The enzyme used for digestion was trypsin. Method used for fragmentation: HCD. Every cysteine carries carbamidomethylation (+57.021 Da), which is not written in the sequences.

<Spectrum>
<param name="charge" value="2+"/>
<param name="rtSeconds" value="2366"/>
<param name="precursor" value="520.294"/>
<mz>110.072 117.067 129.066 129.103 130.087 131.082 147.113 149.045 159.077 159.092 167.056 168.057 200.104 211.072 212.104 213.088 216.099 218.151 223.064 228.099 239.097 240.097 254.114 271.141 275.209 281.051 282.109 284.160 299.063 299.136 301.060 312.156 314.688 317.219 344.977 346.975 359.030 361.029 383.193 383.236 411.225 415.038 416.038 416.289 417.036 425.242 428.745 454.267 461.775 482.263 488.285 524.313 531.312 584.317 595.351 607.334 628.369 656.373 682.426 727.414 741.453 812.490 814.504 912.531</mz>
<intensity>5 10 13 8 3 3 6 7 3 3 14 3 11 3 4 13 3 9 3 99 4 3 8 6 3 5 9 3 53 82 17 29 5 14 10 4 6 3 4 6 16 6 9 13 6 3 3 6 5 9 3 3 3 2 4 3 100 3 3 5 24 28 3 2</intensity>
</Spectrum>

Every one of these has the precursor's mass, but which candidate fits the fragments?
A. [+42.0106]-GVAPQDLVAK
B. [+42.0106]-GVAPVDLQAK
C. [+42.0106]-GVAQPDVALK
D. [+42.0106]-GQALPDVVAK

D - [+42.0106]-GQALPDVVAK.

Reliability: 0.99
Interpreted peaks:
y1-H2O	129.103
y1-NH3	130.087
y1	147.113
a2	200.104
b2-NH3	211.072
int(PD)	213.088
y2	218.151
b2	228.099
a3	271.141
b3-NH3	282.109
b3	299.136
int(PDV)	312.156
y6²⁺	314.688
y3	317.219
int(PDVV)	411.225
y4	416.289
int(LPDV)	425.242
y9-H2O²⁺	461.775
int(PDVVA)	482.263
y5	531.312
y6	628.369
y7	741.453
y8	812.490